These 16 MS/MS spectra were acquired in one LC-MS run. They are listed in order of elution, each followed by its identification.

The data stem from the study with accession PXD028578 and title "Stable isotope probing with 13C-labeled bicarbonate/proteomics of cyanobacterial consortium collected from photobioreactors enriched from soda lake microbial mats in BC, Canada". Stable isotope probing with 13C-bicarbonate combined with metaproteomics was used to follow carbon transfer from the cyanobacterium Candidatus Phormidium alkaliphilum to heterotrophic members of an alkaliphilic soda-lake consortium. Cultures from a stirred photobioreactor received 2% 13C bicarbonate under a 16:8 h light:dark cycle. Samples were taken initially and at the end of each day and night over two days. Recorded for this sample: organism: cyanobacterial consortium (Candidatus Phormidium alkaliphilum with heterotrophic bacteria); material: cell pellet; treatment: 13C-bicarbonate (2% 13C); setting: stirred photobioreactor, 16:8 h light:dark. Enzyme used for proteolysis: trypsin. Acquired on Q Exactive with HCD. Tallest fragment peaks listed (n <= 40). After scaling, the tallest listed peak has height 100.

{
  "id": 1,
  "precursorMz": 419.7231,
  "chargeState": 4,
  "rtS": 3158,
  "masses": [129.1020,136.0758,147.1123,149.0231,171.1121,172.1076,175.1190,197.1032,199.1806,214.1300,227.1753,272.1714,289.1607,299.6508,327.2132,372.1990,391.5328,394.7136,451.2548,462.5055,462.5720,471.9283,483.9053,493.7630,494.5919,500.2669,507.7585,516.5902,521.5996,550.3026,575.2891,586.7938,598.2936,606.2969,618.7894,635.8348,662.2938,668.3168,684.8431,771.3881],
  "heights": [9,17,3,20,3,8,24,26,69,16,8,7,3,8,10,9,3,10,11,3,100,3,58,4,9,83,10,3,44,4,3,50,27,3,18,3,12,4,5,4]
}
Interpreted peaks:
175.12,y1
289.16,y2
662.29,y5
618.79,y10^2
483.91,y12^3
521.60,y13^3
227.18,b2
372.20,y3-CH4SO
598.29,y5-CH4SO
586.79,y10-CH4SO^2
199.18,a2
327.21,int(LGR)
575.29,int(PTYGR)
136.08,immonium Y
Candidate sequences:
1. LLGRPTYGRPEM(ox)NR (prob. 90%)
Modifications: oxidation on M12
Calculated monoisotopic mass: 1674.8624 Da

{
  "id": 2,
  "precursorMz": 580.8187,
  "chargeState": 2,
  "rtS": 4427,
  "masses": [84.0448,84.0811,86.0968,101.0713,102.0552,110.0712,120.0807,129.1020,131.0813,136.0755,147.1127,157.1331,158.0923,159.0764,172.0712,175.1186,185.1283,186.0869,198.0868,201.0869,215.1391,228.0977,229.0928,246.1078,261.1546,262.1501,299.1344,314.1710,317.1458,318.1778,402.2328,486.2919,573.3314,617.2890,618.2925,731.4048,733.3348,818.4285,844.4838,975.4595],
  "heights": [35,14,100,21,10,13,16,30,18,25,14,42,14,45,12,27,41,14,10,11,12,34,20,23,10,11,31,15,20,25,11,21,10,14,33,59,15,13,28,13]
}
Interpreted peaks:
147.11,y1
261.15,y2
318.18,y3
573.33,y6
731.40,y8
844.48,y9
159.08,b2
246.11,b3
317.15,b4
129.10,y1-H2O
228.10,b3-H2O
299.13,b4-H2O
131.08,a2
157.13,int(AL-CO)
172.07,int(GN)
185.13,int(AL)
84.08,immonium K-NH3
86.10,immonium L/I
Candidate sequences:
1. TGSALGTAALGNK (prob. 99%)
Modifications: none
Calculated monoisotopic mass: 1159.6197 Da

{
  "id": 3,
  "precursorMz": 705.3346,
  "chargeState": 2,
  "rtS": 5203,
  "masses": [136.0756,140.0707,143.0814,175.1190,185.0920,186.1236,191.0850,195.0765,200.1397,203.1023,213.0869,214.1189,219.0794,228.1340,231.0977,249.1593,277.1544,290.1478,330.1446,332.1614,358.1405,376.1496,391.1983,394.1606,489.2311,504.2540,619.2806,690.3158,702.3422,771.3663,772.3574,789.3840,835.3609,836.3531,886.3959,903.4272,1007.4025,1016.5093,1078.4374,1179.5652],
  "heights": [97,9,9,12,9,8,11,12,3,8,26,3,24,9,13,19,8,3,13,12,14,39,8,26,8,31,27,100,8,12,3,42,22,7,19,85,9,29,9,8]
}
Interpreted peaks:
175.12,y1
504.25,y5
619.28,y6
690.32,y7
789.38,y8
903.43,y9
1016.51,y10
1179.57,y11
231.10,b2
394.16,b3
771.37,y8-H2O
772.36,y8-NH3
886.40,y9-NH3
213.09,b2-H2O
376.15,b3-H2O
489.23,b4-H2O
702.34,b6-H2O
203.10,a2
186.12,int(NV-CO)
200.14,int(LN-CO)
214.12,int(NV)
228.13,int(LN)
249.16,int(YL-CO)
277.15,int(YL)
391.20,int(YLN)
136.08,immonium Y
Candidate sequences:
1. ETYLNVADNSGAR (prob. 99%)
Modifications: none
Calculated monoisotopic mass: 1408.6583 Da

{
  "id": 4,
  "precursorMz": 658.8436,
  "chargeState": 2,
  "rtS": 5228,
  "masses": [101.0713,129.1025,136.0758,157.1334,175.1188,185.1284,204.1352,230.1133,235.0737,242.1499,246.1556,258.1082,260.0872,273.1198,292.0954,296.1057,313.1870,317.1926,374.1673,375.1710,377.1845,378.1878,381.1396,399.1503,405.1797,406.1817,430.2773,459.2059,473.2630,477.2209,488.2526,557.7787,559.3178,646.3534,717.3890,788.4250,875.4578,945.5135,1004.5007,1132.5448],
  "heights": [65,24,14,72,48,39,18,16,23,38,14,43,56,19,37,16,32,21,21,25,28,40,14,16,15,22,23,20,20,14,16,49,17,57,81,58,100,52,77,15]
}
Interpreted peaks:
175.12,y1
246.16,y2
317.19,y3
430.28,y4
559.32,y5
646.35,y6
717.39,y7
788.43,y8
875.46,y9
1004.50,y10
185.13,b2
313.19,b3
557.78,y11-H2O^2
157.13,a2
230.11,int(SAA)
242.15,int(LQ)
258.11,int(QE)
101.07,immonium Q
Candidate sequences:
1. ALQESAASELAAR (prob. 99%)
Modifications: none
Calculated monoisotopic mass: 1315.6732 Da

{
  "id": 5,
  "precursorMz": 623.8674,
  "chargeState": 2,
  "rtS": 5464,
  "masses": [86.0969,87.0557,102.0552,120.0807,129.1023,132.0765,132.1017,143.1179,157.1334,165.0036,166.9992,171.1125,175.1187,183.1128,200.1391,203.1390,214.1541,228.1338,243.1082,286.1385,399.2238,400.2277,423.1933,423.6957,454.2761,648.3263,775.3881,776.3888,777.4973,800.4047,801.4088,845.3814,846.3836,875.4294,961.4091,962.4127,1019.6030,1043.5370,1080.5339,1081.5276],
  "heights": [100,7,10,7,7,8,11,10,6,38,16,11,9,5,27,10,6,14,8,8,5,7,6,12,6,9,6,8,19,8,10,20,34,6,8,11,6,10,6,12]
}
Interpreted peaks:
454.28,y4
777.50,y7
1019.60,y9
228.13,b2
129.10,y1-H2O
87.06,a1
200.14,a2
86.10,immonium L/I
Candidate sequences:
1. NLNQPLLGHLK (prob. 90%)
Modifications: none
Calculated monoisotopic mass: 1245.7194 Da

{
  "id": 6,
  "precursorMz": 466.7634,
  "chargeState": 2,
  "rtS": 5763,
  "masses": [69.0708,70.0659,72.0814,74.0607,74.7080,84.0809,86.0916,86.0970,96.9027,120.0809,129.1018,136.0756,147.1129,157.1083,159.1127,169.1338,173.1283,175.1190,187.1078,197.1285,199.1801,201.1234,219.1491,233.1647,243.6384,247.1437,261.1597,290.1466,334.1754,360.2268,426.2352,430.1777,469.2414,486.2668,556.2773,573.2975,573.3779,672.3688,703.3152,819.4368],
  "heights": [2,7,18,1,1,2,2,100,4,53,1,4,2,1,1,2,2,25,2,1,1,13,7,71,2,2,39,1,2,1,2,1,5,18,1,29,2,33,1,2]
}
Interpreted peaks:
175.12,y1
290.15,y2
486.27,y4
243.64,y4^2
573.30,y5
672.37,y6
819.44,y7
261.16,b2
360.23,b3
157.11,y1-H2O
469.24,y4-NH3
556.28,y5-NH3
233.16,a2
159.11,int(VS-CO)
169.13,int(PV-CO)
187.11,int(VS)
197.13,int(PV)
219.15,int(FV-CO)
247.14,int(FV)
334.18,int(FVS)
70.07,immonium P
72.08,immonium V
86.10,immonium L/I
120.08,immonium F
Candidate sequences:
1. IFVSPVDR (prob. 99%)
Modifications: none
Calculated monoisotopic mass: 931.5127 Da

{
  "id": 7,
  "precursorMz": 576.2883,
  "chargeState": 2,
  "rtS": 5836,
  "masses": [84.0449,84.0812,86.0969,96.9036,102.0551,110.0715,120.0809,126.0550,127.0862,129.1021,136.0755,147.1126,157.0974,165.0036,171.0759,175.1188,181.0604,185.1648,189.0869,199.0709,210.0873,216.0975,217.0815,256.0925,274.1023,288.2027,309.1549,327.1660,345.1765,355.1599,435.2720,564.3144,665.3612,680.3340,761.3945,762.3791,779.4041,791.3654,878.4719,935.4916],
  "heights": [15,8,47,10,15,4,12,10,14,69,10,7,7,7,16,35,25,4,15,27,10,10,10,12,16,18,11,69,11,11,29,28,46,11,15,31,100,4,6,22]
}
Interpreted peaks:
175.12,y1
288.20,y2
435.27,y3
564.31,y4
665.36,y5
779.40,y6
878.47,y7
935.49,y8
217.08,b2
274.10,b3
761.39,y6-H2O
762.38,y6-NH3
199.07,b2-H2O
256.09,b3-H2O
355.16,b4-H2O
102.06,a1
189.09,a2
129.10,int(GV-CO)
157.10,int(GV)
216.10,int(NT)
84.04,immonium E-H2O
86.10,immonium L/I
120.08,immonium F
Candidate sequences:
1. ESGVNTEFLR (prob. 99%)
Modifications: none
Calculated monoisotopic mass: 1150.5619 Da

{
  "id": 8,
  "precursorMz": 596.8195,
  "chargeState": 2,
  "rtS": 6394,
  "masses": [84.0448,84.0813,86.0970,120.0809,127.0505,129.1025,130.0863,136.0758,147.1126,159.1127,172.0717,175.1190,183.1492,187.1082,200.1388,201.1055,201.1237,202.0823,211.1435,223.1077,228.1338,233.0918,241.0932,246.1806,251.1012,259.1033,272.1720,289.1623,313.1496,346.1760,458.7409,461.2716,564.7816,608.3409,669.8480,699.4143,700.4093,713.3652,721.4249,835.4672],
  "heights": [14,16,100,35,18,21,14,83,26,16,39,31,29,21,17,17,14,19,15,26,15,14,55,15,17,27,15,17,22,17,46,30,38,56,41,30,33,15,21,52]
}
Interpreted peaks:
147.11,y1
246.18,y2
461.27,y4
608.34,y5
721.42,y6
835.47,y7
172.07,b2
259.10,b3
129.10,y1-H2O
130.09,y1-NH3
241.09,b3-H2O
159.11,int(SV-CO)
187.11,int(SV)
200.14,int(NI-CO)
202.08,int(NS)
228.13,int(NI)
84.04,immonium Q-NH3
84.08,immonium K-NH3
86.10,immonium L/I
120.08,immonium F
Candidate sequences:
1. GNSVNIFSQVK (prob. 99%)
Modifications: none
Calculated monoisotopic mass: 1191.6248 Da

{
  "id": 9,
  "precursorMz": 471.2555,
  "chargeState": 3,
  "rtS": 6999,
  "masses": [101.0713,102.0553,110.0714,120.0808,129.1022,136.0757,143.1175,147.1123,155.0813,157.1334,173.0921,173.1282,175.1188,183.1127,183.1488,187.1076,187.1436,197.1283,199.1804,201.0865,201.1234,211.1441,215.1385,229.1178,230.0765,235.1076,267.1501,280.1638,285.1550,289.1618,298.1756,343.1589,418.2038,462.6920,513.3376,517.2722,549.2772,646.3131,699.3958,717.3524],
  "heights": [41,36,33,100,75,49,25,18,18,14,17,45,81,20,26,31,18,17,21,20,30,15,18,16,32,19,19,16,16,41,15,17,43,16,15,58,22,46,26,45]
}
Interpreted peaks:
175.12,y1
289.16,y2
418.20,y3
517.27,y4
646.31,y5
717.35,y6
285.16,b3
129.10,a2
280.16,int(PLS-H2O)
298.18,int(PLS)
343.16,int(VEN)
101.07,immonium Q
102.06,immonium E
Candidate sequences:
1. VGQPLSLAEVENR (prob. 99%)
Modifications: none
Calculated monoisotopic mass: 1410.7467 Da

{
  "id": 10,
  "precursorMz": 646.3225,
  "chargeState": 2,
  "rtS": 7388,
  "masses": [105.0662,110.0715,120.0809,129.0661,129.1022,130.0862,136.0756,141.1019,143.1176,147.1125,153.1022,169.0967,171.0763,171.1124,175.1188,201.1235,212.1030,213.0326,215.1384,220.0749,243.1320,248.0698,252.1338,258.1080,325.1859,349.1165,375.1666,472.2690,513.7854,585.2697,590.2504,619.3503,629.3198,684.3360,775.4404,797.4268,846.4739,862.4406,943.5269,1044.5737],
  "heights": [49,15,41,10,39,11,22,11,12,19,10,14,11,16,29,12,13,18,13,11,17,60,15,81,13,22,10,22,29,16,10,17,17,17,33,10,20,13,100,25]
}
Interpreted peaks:
147.11,y1
619.35,y5
775.44,y7
846.47,y8
943.53,y9
472.27,y9^2
1044.57,y10
248.07,b2
349.12,b3
129.10,y1-H2O
130.09,y1-NH3
513.79,y10-H2O^2
220.07,a2
129.07,int(AG)
141.10,int(PA-CO)
169.10,int(PA)
325.19,int(PAGV)
585.27,int(PAGVME)
Candidate sequences:
1. SC(cam)TPAGVMEVLK (prob. 99%)
Modifications: carbamidomethylation on C2
Calculated monoisotopic mass: 1290.6312 Da

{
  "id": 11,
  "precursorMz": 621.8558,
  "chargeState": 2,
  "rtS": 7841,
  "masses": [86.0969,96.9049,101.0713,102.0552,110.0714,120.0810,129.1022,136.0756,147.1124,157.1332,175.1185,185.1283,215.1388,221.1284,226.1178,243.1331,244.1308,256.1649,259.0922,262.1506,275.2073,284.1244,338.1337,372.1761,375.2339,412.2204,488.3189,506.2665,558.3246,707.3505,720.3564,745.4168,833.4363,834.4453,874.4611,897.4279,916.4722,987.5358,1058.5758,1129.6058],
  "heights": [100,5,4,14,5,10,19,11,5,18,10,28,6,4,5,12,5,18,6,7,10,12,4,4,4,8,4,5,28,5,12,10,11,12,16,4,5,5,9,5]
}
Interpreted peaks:
175.12,y1
262.15,y2
375.23,y3
488.32,y4
745.42,y6
874.46,y7
987.54,y8
1058.58,y9
1129.61,y10
185.13,b2
256.16,b3
157.13,a2
215.14,int(LE-CO)
243.13,int(LE)
259.09,int(EE)
372.18,int(LEE)
86.10,immonium L/I
101.07,immonium Q
102.06,immonium E
Candidate sequences:
1. IAALEEQLLSR (prob. 99%)
Modifications: none
Calculated monoisotopic mass: 1241.6980 Da

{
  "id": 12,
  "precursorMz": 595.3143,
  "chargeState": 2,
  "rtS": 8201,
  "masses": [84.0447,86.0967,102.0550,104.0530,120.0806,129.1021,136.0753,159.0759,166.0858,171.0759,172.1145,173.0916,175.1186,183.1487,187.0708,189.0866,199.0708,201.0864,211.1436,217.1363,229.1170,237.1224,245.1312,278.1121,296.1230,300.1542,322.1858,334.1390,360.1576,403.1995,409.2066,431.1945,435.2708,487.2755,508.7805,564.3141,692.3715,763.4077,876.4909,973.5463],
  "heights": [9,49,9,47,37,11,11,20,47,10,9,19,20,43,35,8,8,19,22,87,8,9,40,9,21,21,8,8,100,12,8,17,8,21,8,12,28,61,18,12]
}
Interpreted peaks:
175.12,y1
322.19,y2
435.27,y3
564.31,y4
692.37,y5
763.41,y6
876.49,y7
973.55,y8
487.28,y8^2
199.07,b2-H2O
296.12,b3-H2O
409.21,b4-H2O
102.06,a1
189.09,a2
84.04,immonium E-H2O
86.10,immonium L/I
120.08,immonium F
Candidate sequences:
1. ESPLAQELFR (prob. 99%)
Modifications: none
Calculated monoisotopic mass: 1188.6139 Da

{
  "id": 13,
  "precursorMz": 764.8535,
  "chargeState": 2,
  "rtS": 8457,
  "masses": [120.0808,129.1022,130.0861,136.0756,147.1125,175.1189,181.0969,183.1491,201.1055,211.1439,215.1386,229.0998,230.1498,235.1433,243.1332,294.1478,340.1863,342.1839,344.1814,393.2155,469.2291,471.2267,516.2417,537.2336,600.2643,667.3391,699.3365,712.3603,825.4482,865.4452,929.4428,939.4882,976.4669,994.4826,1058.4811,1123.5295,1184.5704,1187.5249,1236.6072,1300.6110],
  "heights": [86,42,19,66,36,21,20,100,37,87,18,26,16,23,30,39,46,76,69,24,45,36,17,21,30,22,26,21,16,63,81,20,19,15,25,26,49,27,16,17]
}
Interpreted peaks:
147.11,y1
294.15,y2
393.22,y3
929.44,y7
1058.48,y8
1187.52,y9
1300.61,y10
699.34,y11^2
229.10,b2
342.18,b3
471.23,b4
600.26,b5
129.10,y1-H2O
130.09,y1-NH3
230.15,y2-CH4SO
865.45,y7-CH4SO
994.48,y8-CH4SO
1123.53,y9-CH4SO
1236.61,y10-CH4SO
667.34,y11-CH4SO^2
201.11,a2
183.15,int(PL-CO)
211.14,int(PL)
215.14,int(LE-CO)
243.13,int(LE)
340.19,int(PLE)
469.23,int(PLEE)
537.23,int(EPYF)
120.08,immonium F
136.08,immonium Y
Candidate sequences:
1. MPLEEPYFEVM(ox)K (prob. 99%)
Modifications: oxidation on M11
Calculated monoisotopic mass: 1527.6989 Da

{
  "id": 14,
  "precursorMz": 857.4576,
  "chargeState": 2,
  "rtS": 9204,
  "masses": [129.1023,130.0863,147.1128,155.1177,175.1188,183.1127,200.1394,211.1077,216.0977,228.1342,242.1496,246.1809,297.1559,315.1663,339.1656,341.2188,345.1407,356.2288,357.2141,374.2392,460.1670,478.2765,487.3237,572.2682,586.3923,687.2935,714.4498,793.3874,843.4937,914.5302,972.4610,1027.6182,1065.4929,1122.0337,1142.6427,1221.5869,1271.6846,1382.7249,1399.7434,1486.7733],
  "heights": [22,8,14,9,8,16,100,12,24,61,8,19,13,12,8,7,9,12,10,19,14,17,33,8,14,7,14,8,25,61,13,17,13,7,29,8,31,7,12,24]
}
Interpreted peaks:
147.11,y1
246.18,y2
374.24,y3
1142.64,y10
1271.68,y11
1399.74,y12
1486.77,y13
228.13,b2
315.17,b3
572.27,b5
129.10,y1-H2O
130.09,y1-NH3
356.23,y3-H2O
357.21,y3-NH3
1382.72,y12-NH3
211.11,b2-NH3
297.16,b3-H2O
200.14,a2
216.10,int(SQ)
345.14,int(SQE)
Candidate sequences:
1. NLSQEEIAEQVVQVK (prob. 99%)
Modifications: none
Calculated monoisotopic mass: 1712.8945 Da

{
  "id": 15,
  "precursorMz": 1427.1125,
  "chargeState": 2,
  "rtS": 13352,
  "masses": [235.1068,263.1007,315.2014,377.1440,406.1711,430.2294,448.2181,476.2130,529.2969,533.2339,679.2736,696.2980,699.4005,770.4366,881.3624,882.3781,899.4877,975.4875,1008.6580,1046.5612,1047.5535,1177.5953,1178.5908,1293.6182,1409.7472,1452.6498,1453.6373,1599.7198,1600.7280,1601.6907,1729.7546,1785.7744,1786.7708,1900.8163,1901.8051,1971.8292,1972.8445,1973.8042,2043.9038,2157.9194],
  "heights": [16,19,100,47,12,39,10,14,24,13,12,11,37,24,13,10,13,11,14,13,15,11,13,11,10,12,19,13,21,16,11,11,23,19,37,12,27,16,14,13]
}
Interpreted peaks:
315.20,y3
430.23,y4
529.30,y5
699.40,y7
770.44,y8
1601.69,y14
1901.81,y17
1972.84,y18
2157.92,y20
263.10,b2
377.14,b3
476.21,b4
533.23,b5
696.30,b6
679.27,b6-NH3
235.11,a2
448.22,a4
406.17,int(GYNA)
Candidate sequences:
1. DFNVGYNAANGEFC(cam)DM(ox)FDAGIVDPAK (prob. 99%)
Modifications: carbamidomethylation on C14 and oxidation on M16
Calculated monoisotopic mass: 2852.2058 Da

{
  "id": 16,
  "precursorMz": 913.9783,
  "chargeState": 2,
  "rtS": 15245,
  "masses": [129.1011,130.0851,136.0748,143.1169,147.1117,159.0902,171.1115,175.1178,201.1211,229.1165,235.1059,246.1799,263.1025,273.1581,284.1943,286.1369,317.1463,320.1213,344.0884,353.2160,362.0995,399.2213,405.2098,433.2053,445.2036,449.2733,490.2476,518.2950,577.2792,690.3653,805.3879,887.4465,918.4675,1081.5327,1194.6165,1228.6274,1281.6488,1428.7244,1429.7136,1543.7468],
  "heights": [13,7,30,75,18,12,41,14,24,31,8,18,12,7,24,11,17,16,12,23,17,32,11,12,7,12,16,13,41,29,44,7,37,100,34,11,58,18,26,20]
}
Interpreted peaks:
147.11,y1
246.18,y2
490.25,y4
577.28,y5
690.37,y6
805.39,y7
918.47,y8
1081.53,y9
1194.62,y10
1281.65,y11
1428.72,y12
1543.75,y13
171.11,b2
284.19,b3
399.22,b4
129.10,y1-H2O
130.09,y1-NH3
143.12,a2
201.12,int(SI)
229.12,int(LD)
235.11,int(FS)
263.10,int(DF)
136.07,immonium Y
Candidate sequences:
1. GLLDFSIYLDISDEVK (prob. 99%)
Modifications: none
Calculated monoisotopic mass: 1825.9349 Da